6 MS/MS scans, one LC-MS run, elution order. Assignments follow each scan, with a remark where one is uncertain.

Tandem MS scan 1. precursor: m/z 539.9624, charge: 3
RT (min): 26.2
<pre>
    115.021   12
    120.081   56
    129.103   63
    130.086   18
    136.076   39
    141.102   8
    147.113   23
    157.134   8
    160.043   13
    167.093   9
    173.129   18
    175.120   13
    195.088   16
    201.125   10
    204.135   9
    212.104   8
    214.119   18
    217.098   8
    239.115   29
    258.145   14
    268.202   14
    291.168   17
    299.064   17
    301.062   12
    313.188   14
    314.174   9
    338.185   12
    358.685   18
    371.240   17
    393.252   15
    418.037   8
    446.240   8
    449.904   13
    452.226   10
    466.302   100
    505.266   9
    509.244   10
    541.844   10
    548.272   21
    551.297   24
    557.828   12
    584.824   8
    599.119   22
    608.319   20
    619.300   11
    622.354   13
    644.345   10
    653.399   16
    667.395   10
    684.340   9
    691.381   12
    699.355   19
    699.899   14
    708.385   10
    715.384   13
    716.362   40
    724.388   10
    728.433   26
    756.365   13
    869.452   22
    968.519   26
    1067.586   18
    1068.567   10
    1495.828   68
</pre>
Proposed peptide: THVNVVVIGH(cam)VDSGK (prob. 0.70)
Peak labels: 147.113 -> y1 +K | 204.135 -> y2 +G | 291.168 -> y3 +S | 505.266 -> y5 +VD | 699.355 -> y6 +H(cam) | 756.365 -> y7 +G | 869.452 -> y8 +I | 968.519 -> y9 +V | 1067.586 -> y10 +V | 239.115 -> b2 +TH | 338.185 -> b3 +V | 452.226 -> b4 +N | 551.297 -> b5 +V | 129.103 -> y1-H2O | 130.086 -> y1-NH3 | 195.088 -> y4-NH3++ | 313.188 -> VNV internal

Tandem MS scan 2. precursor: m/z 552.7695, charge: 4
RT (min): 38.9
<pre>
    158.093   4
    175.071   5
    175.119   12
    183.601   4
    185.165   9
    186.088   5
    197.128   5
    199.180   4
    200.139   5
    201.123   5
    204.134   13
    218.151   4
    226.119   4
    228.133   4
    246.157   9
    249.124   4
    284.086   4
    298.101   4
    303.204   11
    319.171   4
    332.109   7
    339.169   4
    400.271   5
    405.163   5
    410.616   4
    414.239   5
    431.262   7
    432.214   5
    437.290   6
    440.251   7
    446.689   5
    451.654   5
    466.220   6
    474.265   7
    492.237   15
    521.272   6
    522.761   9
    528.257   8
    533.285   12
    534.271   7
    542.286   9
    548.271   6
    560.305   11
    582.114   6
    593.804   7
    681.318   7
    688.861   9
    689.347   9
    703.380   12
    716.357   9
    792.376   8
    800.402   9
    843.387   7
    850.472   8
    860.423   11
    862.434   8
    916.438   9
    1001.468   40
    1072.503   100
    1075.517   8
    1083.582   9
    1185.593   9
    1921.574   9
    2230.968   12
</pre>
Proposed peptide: N(deam)GYKHIDTAAIYGNEEQVGK (prob. 0.80)
Peak labels: 204.134 -> y2 +GK | 303.204 -> y3 +V | 431.262 -> y4 +Q | 560.305 -> y5 +E | 689.347 -> y6 +E | 860.423 -> y8 +GN | 1001.468 -> b9 | 1072.503 -> b10 +A | 1185.593 -> b11 +I | 414.239 -> y4-NH3 | 843.387 -> y8-NH3 | 492.237 -> b9-H2O++ | 548.271 -> precursor-H2O++++ | 200.139 -> QV-CO internal | 228.133 -> QV internal

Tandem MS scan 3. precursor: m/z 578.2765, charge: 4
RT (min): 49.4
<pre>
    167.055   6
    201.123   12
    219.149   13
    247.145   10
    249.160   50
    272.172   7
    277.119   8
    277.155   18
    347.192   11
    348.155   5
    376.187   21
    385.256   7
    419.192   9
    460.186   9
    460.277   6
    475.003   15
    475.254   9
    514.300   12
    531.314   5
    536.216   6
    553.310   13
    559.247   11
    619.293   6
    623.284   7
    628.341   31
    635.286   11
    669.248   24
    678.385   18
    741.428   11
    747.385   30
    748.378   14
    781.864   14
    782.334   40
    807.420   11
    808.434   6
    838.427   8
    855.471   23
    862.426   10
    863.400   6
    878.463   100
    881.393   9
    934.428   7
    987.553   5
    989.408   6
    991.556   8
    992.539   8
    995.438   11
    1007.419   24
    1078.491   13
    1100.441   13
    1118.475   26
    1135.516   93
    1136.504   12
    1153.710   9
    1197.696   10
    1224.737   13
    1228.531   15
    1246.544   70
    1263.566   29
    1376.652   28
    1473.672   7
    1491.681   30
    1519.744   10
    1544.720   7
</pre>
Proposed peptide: VFEVC(cam)LADLQGSEDH(cam)SYRK (prob. 0.70)
Peak labels: 553.310 -> y4 | 277.155 -> y4++ | 747.385 -> y5 +H(cam) | 862.426 -> y6 +D | 1078.491 -> y8 +SE | 1135.516 -> y9 +G | 1263.566 -> y10 +Q | 1376.652 -> y11 +L | 1491.681 -> y12 +D | 781.864 -> y13++ +A | 247.145 -> b2 +VF | 376.187 -> b3 +E | 475.254 -> b4 +V | 635.286 -> b5 +C(cam) | 748.378 -> b6 +L | 934.428 -> b8 +AD | 1118.475 -> y9-NH3 | 559.247 -> y9-H2O++ | 1246.544 -> y10-NH3 | 623.284 -> y10-H2O++ | 1473.672 -> y12-H2O | 1544.720 -> y13-H2O | 995.438 -> b17-H2O++ | 219.149 -> a2 | 277.119 -> FE internal | 460.186 -> C(cam)LAD internal | 536.216 -> FEVC(cam) internal

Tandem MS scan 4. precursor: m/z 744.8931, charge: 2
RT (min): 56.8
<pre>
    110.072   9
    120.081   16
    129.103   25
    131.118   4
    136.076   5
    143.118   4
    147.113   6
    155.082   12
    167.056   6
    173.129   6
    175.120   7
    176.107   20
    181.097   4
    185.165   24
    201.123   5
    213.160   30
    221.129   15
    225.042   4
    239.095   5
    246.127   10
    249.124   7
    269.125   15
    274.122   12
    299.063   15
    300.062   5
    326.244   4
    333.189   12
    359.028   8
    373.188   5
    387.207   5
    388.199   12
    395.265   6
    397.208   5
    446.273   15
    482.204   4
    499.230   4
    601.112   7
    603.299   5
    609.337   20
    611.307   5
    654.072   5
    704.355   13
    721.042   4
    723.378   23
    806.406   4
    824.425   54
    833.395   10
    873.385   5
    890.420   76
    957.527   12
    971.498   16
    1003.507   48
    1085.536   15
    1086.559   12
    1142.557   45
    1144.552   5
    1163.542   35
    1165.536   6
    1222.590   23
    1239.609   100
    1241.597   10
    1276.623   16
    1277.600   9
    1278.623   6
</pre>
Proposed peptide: VILC(cam)IGETLE(cam)ER (prob. 0.35) / VILC(cam)IGETLEE(cam)R (prob. 0.35)
The doubt is over which residue is modified.
Peak labels, taking the likeliest candidate: 175.120 -> y1 +R | 704.355 -> y5 | 833.395 -> y6 +E | 890.420 -> y7 +G | 1003.507 -> y8 +I | 1163.542 -> y9 +C(cam) | 1276.623 -> y10 +L | 213.160 -> b2 +VI | 326.244 -> b3 +L | 873.385 -> y7-NH3 | 185.165 -> a2 | 387.207 -> ILC(cam) internal

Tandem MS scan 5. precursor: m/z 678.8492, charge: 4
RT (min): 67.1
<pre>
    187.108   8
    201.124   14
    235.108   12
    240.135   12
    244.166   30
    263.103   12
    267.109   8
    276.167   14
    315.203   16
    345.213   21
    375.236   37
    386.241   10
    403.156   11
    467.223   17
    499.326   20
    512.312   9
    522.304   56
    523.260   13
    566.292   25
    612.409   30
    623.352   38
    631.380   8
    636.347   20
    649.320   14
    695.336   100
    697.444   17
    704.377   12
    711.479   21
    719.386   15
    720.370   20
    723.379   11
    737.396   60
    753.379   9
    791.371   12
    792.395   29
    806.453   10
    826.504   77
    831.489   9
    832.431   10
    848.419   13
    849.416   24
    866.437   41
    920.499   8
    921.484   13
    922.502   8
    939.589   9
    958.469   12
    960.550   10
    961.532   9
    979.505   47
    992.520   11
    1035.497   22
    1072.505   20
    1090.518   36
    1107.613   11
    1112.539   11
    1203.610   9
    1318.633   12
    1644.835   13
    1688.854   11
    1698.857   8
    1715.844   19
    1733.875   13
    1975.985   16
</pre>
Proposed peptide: EKHEGGFDLVH(cam)IKDALENTFVTR (prob. 0.15) / EKHEGGFDLVHIKD(cam)ALENTFVTR (prob. 0.10) / EKHEGGFDLVHIK(cam)DALENTFVTR (prob. 0.05)
The doubt is over which residue is modified.
Peak labels, taking the likeliest candidate: 276.167 -> y2 +TR | 375.236 -> y3 +V | 522.304 -> y4 +F | 623.352 -> y5 +T | 737.396 -> y6 +N | 866.437 -> y7 +E | 1112.539 -> b10 | 1733.875 -> b15 | 1975.985 -> b17 +LE | 719.386 -> y6-H2O | 720.370 -> y6-NH3 | 849.416 -> y7-NH3 | 240.135 -> b2-H2O | 1715.844 -> b15-H2O

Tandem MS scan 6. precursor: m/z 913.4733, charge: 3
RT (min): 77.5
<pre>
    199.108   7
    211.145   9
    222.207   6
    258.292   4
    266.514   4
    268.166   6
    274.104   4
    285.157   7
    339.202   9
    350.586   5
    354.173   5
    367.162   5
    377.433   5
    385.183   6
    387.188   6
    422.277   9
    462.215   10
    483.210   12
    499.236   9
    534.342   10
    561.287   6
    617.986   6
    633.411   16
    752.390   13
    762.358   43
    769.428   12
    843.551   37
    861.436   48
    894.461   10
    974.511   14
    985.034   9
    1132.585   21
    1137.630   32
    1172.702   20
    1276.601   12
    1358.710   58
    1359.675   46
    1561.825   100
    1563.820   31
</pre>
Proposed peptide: ASLNVGNILPLGAC(cam)PEGTIVSNVE(cam)EK (prob. 0.20) / ASLNVGNILPLGAC(cam)PEGTIVSNVEE(cam)K (prob. 0.15)
The doubt is over which residue is modified.
Peak labels, taking the likeliest candidate: 462.215 -> y3 +E(cam)EK | 561.287 -> y4 +V | 762.358 -> y6 +SN | 861.436 -> y7 +V | 974.511 -> y8 +I | 1132.585 -> y10 +GT | 769.428 -> b8 | 752.390 -> b8-NH3 | 268.166 -> PLG internal | 285.157 -> GNI internal | 339.202 -> PLGA internal | 385.183 -> NVGN internal | 499.236 -> PLGAC(cam) internal

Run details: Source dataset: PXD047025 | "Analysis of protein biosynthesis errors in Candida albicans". The sample under study is from Candida albicans. The sample: strain: T0; genotype: wild type; material: cells; medium: YPD; time: exponential phase (OD 1.0-1.5). Proteins were proteolysed with trypsin. The instrument was Q Exactive.